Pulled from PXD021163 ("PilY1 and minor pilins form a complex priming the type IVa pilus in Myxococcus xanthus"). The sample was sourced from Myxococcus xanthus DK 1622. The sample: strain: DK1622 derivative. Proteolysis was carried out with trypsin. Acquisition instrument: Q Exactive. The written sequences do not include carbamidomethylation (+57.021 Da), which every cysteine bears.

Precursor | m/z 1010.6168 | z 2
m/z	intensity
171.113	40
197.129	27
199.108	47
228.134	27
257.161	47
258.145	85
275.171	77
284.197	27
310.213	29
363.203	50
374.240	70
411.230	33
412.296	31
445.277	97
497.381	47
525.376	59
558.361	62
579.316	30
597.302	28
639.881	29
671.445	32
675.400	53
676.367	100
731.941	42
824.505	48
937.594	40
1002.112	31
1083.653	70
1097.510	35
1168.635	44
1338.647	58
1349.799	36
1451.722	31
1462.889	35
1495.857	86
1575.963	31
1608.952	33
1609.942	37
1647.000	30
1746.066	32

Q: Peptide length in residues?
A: The peptide has 21 residues.

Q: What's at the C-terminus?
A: Lysine, K.

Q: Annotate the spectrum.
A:
mz,ion
171.11,internal-IG
228.13,internal-NL
257.16,y2-18
258.15,y2-17
275.17,y2
284.20,internal-IGL
374.24,y3
412.30,b4
445.28,y4
497.38,a5
525.38,b5
558.36,y5
639.88,b14^2+
671.45,y6
675.40,b15^2+
731.94,b16^2+
824.51,b9
1002.11,precursor-17^2+
1083.65,y11
1349.80,b15
1495.86,y16
1575.96,b17
1608.95,y17
1609.94,y17 isotope
1647.00,b18
1746.07,b19

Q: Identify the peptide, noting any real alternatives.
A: KIGLIGGGQIGGNLALLAVQK
Chance of being right: 99%

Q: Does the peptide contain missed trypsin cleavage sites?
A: 1 in total, after K1.